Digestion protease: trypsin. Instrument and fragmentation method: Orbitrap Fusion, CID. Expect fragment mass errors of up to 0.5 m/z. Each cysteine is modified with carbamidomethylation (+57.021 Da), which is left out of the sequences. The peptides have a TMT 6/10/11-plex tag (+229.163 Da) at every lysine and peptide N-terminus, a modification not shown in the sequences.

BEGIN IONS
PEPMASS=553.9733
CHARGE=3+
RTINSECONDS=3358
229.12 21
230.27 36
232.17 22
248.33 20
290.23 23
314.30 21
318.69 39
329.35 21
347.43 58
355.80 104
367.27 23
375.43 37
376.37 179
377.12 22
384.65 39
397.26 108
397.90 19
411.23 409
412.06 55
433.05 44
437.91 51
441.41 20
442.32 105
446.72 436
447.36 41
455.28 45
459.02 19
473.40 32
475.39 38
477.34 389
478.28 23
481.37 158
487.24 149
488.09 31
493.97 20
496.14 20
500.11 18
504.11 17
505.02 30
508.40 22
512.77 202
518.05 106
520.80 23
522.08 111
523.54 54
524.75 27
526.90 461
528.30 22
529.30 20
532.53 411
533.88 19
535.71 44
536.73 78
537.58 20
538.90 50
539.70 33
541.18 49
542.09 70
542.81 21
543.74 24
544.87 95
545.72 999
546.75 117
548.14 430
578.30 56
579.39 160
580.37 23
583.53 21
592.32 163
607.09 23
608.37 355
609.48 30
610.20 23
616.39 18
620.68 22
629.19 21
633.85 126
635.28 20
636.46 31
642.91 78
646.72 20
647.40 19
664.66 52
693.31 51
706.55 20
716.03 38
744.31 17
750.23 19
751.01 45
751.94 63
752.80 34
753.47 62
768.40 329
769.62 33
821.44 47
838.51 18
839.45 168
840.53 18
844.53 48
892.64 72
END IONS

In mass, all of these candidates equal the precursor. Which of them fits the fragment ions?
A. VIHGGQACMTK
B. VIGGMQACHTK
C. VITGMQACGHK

Option A, VIHGGQACMTK. The b and y ions that match come to 23 for A, 8 for B and 6 for C.

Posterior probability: 0.99
Fragment matches:
526.90  b8++
446.72  b7++
548.14  precursor-H2O+++
411.23  b6++
477.34  y2+
608.37  y3+
768.40  y4+
512.77  y7++
376.37  y1+
839.45  y5+
592.32  b9++
579.39  b3+
633.85  b10-H2O++
518.05  b8-H2O++
442.32  b2+
636.46  b4+
609.48  y3+ isotope
580.37  b3+ isotope
478.28  y2+ isotope
840.53  y5+ isotope